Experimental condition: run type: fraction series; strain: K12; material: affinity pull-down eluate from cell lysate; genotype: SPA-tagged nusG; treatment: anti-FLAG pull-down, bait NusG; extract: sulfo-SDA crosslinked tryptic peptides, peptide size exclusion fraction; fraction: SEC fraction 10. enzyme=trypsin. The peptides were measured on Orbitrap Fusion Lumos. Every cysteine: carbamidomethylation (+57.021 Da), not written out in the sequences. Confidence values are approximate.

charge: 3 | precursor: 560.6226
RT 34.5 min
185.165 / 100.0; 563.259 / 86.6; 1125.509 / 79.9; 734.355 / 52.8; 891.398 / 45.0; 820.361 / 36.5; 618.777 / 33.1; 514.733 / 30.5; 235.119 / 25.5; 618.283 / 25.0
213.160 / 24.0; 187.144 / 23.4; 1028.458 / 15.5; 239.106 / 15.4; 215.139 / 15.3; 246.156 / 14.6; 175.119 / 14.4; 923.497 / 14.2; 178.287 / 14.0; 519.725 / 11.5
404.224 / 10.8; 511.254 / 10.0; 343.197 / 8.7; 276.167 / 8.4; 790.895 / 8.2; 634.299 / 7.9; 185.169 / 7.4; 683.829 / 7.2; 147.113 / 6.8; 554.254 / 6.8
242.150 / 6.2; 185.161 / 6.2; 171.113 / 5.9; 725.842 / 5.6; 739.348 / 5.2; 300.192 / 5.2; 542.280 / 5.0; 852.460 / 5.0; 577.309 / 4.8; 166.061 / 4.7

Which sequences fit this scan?
* VITLQPHAGEMQEAR | 99%

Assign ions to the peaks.
175.12 -> y1, 185.17 -> a2, 187.14 -> int IT-CO, 213.16 -> b2, 215.14 -> int IT, 235.12 -> int PH, 242.15 -> int LQ, 246.16 -> y2, 343.20 -> int TLQ, 514.73 -> y9(2+), 554.25 -> y10-H2O(2+), 563.26 -> y10(2+), 618.28 -> y11-H2O(2+), 618.78 -> y11-NH3(2+), 634.30 -> y5, 683.83 -> y12(2+), 725.84 -> y13-NH3(2+), 734.36 -> y13(2+), 790.90 -> y14(2+), 820.36 -> y7, 891.40 -> y8, 1028.46 -> y9, 1125.51 -> y10

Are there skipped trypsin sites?
Count: 0.

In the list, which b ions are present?
b2.

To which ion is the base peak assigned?
m/z 185.165 corresponds to a2, i.e. the first 2 residues (VI), charge 1+, minus CO.